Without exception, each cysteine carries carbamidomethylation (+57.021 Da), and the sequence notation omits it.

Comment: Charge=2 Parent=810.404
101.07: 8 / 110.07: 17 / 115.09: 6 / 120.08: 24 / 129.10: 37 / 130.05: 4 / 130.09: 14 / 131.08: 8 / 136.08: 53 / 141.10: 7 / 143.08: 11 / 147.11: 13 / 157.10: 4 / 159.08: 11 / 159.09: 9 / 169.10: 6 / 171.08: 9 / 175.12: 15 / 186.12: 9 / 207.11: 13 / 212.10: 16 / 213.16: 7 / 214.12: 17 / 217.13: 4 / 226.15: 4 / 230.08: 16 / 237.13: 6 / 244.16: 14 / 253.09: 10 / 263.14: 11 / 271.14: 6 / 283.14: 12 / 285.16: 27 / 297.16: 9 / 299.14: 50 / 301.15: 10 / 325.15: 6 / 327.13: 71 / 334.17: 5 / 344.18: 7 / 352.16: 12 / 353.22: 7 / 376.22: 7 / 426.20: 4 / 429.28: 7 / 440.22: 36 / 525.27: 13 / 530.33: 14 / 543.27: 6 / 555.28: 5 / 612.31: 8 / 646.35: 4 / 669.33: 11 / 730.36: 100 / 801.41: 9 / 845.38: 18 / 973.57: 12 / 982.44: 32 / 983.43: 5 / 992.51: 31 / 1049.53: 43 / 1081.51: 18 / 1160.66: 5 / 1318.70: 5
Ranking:
1) YYIVVHDPANSWR	0.99
Mods: none | Theoretical neutral mass: 1618.7892 Da | Bonds covered: 7 of 12 | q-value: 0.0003 | Precursor neutral mass: 1618.793 Da | Residues whose order the peaks leave open: P8-W12
Ion assignments:
101.07: 8 (none) / 110.07: 17 (immonium H) / 115.09: 6 (none) / 120.08: 24 (none) / 129.10: 37 (none) / 130.05: 4 (none) / 130.09: 14 (none) / 131.08: 8 (none) / 136.08: 53 (immonium Y) / 141.10: 7 (int. PA-CO) / 143.08: 11 (none) / 147.11: 13 (none) / 157.10: 4 (none) / 159.08: 11 (none) / 159.09: 9 (immonium W) / 169.10: 6 (int. PA) / 171.08: 9 (none) / 175.12: 15 (y1) / 186.12: 9 (none) / 207.11: 13 (none) / 212.10: 16 (none) / 213.16: 7 (int. IV) / 214.12: 17 (none) / 217.13: 4 (none) / 226.15: 4 (none) / 230.08: 16 (none) / 237.13: 6 (int. VH) / 244.16: 14 (none) / 253.09: 10 (int. HD) / 263.14: 11 (none) / 271.14: 6 (none) / 283.14: 12 (int. PAN) / 285.16: 27 (none) / 297.16: 9 (none) / 299.14: 50 (a2) / 301.15: 10 (none) / 325.15: 6 (none) / 327.13: 71 (b2) / 334.17: 5 (none) / 344.18: 7 (none) / 352.16: 12 (int. VHD) / 353.22: 7 (none) / 376.22: 7 (int. YIV) / 426.20: 4 (none) / 429.28: 7 (none) / 440.22: 36 (b3) / 525.27: 13 (none) / 530.33: 14 (none) / 543.27: 6 (none) / 555.28: 5 (none) / 612.31: 8 (none) / 646.35: 4 (none) / 669.33: 11 (none) / 730.36: 100 (y6) / 801.41: 9 (precursor-H2O 2+) / 845.38: 18 (y7) / 973.57: 12 (none) / 982.44: 32 (y8) / 983.43: 5 (none) / 992.51: 31 (none) / 1049.53: 43 (none) / 1081.51: 18 (y9) / 1160.66: 5 (none) / 1318.70: 5 (none)

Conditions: Digestion was done with trypsin. Tandem mass spectra were obtained on Q Exactive. Fragment m/z values are singly charged equivalents where a charge could be assigned, and as recorded otherwise.